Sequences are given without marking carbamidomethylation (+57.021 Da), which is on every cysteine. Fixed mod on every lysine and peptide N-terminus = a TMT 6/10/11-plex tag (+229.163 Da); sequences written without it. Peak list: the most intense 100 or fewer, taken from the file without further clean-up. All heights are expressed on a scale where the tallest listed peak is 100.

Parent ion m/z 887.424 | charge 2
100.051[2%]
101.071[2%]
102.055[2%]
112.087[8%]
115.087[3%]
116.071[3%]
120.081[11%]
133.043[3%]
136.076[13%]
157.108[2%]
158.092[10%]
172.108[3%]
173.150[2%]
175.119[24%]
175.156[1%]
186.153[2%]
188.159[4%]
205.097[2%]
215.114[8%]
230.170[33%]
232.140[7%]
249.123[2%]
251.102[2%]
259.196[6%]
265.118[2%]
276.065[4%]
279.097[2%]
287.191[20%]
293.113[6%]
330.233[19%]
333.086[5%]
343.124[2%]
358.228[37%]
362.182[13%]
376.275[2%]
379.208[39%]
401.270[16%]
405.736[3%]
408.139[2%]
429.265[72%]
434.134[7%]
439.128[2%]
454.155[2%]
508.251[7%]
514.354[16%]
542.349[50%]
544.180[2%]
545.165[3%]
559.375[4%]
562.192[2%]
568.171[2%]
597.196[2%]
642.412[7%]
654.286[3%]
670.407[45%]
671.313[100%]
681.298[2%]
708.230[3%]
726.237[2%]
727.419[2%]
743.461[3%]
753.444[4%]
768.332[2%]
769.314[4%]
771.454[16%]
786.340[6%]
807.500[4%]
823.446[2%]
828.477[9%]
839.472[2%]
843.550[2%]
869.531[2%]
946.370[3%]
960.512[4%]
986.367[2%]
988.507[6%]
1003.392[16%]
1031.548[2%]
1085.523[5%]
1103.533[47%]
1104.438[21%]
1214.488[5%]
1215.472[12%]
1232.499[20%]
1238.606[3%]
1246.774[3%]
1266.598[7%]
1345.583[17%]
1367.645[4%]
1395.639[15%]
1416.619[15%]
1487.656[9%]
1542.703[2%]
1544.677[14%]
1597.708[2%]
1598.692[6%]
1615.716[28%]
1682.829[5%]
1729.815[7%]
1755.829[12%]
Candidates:
1) GAAIQTGCDYEFGR (confidence 99%)
Molecular formula: C73[13C]4H117N20[15N]O25S; Monoisotopic mass: 1772.8355 Da; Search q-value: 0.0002; Protein's organism: Staphylococcus aureus; Observed mass: 1772.833 Da
Ion assignments:
mz,ion
101.07,imm Q
102.06,imm E
112.09,imm R-NH3
120.08,imm F
133.04,imm C(cam)
136.08,imm Y
157.11,y1-H2O+
158.09,y1-NH3+
175.12,y1+
205.10,internal FG
215.11,y2-NH3+
230.17,tag ion
232.14,y2+
251.10,internal DY-CO
259.20,a1+
265.12,internal YE-CO
276.07,internal CD
279.10,internal DY
287.19,b1+
293.11,internal YE
330.23,a2+
333.09,internal GCD
358.23,b2+
362.18,y3-NH3+
379.21,y3+
401.27,a3+
408.14,internal DYE
429.27,b3+
434.13,internal TGCD
439.13,internal CDY
508.25,y4+
514.35,a4+
542.35,b4+
568.17,internal CDYE
642.41,a5+
654.29,y5-NH3+
670.41,b5+
671.31,y5+
743.46,a6+
753.44,b6-H2O+
768.33,y6-H2O+
769.31,y6-NH3+
771.45,b6+
786.34,y6+
828.48,b7+
946.37,y7+
960.51,a8+
986.37,y8-NH3+
988.51,b8+
1003.39,y8+
1085.52,b9-H2O+
1103.53,b9+
1104.44,y9+
1214.49,y10-H2O+
1215.47,y10-NH3+
1232.50,y10+
1238.61,a10+
1266.60,b10+
1345.58,y11+
1367.65,a11+
1395.64,b11+
1416.62,y12+
1487.66,y13+
1542.70,b12+

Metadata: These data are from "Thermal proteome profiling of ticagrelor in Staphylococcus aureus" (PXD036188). Species sampled: Staphylococcus aureus. Recorded for this sample: tmt mix: ticagrelor doses and temperatures (2D thermal proteome profiling). The digest was prepared with trypsin. Mass spectrometer used: Q Exactive.